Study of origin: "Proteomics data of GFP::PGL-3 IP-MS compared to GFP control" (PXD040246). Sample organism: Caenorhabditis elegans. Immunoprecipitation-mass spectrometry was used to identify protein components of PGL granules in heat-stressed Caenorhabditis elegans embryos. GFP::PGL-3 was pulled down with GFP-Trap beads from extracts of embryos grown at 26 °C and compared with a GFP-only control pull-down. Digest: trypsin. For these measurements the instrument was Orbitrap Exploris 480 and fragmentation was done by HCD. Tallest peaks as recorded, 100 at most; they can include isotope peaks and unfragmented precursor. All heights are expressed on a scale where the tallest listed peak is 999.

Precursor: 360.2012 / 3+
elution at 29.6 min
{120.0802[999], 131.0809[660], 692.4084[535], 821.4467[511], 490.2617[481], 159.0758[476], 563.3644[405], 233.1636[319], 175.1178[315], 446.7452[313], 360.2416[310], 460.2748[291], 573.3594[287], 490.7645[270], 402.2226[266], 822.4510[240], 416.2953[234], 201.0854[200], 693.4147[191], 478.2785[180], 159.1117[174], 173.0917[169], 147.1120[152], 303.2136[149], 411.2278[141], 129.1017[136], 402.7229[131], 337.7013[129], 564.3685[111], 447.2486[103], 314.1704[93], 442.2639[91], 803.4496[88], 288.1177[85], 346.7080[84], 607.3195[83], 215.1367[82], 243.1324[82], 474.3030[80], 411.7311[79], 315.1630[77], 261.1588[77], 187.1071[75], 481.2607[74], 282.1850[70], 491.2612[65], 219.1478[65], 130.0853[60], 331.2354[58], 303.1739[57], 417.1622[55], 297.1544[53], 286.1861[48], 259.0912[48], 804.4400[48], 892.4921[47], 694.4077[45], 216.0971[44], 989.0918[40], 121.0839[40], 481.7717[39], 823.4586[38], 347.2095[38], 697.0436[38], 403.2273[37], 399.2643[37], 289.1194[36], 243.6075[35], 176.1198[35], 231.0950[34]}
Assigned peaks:
y1 +R 175.1178
y2 +K 303.2136
y3 +L 416.2953
y4 +F 563.3644
y4++ 282.1850
y5 +E 692.4084
y5++ 346.7080
y6 +E 821.4467
y6++ 411.2278
y7 +A 892.4921
y7++ 446.7452
y8++ +S 490.2617
b2 +VS 187.1071
y2-NH3 286.1861
y3-NH3 399.2643
y5-H2O++ 337.7013
y6-H2O 803.4496
y6-H2O++ 402.2226
y8-H2O++ 481.2607
a2 159.1117
int SA-CO 131.0809
int SA 159.0758
int AE-CO 173.0917
int AE 201.0854
int EE-CO 231.0950
int FL-CO 233.1636
int EE 259.0912
int FL 261.1588
int SAE 288.1177
int SAEE 417.1622
immonium F 120.0802
immonium F iso1 121.0839
y1 iso1 176.1198
int SAE iso1 289.1194
y5++ iso1 347.2095
y6-H2O++ iso1 402.7229
y6-H2O++ iso2 403.2273
y6++ iso1 411.7311
y7++ iso1 447.2486
y8++ iso1 490.7645
y4 iso1 564.3685
y5 iso1 693.4147
y6 iso1 822.4510
y6 iso2 823.4586
Leading candidate: VSAEEFLKR
How sure: 99%
Modified residues: none
Chemical formula: C48H79N13O15
Cleavages seen: 8 of 8
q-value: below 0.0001
From protein: Probable actin-related protein 2/3 complex subunit 4 (arx-6, P58798)
Position in protein: 159-167
Species: Caenorhabditis elegans
Neutral mass: 1077.582 Da